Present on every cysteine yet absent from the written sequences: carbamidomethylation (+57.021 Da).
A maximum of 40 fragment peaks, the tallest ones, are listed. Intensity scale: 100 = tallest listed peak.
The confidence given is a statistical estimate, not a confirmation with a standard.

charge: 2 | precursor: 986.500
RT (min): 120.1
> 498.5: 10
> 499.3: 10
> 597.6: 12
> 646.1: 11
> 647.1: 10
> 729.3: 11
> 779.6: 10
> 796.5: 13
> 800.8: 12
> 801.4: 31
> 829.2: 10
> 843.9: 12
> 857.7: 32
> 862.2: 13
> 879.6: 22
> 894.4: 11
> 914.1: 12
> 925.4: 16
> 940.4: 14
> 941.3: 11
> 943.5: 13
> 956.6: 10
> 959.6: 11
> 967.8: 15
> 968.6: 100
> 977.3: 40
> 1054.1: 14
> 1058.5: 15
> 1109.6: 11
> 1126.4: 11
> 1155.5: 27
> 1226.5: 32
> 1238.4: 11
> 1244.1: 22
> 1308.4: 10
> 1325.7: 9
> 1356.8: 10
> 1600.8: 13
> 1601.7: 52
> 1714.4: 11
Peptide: QELPFMATENIIMAMVK[Label:13C(6)] (0.55)
Neutral mass: 1970.985 Da
Identified fragments: 729.3 b6-17, 801.4 y14^2+, 857.7 y15^2+, 925.4 y8, 977.3 p-18^2+, 1155.5 y10, 1226.5 y11, 1601.7 y14

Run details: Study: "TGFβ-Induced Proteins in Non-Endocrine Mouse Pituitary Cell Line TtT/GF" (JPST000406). Taxon: Mus musculus. Recorded for this sample: strain: TtT/GF; material: cultured cells; silac mix: vehicle (light) and TGFβ (heavy); fraction: fraction 3. Digested with trypsin. Acquisition was done on LTQ Orbitrap. Fragment tolerance: 0.5 m/z.